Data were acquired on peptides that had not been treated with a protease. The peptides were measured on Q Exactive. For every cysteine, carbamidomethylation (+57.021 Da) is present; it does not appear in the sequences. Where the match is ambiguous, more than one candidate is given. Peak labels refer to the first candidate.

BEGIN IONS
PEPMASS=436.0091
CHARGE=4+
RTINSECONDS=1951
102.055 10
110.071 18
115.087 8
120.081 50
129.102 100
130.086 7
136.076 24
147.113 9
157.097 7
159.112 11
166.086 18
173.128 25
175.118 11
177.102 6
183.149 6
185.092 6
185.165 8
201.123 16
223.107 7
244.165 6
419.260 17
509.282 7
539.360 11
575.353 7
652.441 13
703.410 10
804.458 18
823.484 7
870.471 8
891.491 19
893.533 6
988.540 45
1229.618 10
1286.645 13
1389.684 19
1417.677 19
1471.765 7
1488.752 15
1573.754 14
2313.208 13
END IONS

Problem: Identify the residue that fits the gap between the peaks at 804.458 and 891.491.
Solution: Delta = 87.033; match: serine (S) (residue mass 87.032).

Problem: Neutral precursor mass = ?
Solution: With 1.00728 as the proton mass, (m/z − 1.00728) × 4 = 1740.007 Da.

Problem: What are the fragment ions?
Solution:
m/z 147.113: y1 +K
m/z 419.260: y4 +GSK
m/z 575.353: y6 +GV
m/z 703.410: y8 +GA
m/z 804.458: y9 +T
m/z 891.491: y10 +S
m/z 988.540: y11 +P
m/z 201.123: b2 +SL
m/z 539.360: b5 +KPI
m/z 652.441: b6 +L
m/z 129.102: y1-H2O
m/z 130.086: y1-NH3
m/z 173.128: a2

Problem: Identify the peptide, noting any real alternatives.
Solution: SLKPILTPSTGAGVGSKK
ID confidence: confident

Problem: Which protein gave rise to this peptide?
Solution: Collagen alpha-3(VI) chain (Col6a3, E9PWQ3), residues 1212 to 1229.

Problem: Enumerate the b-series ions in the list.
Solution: b2, b5 and b6.

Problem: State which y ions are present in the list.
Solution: y1, y4, y6, y8, y9, y10 and y11.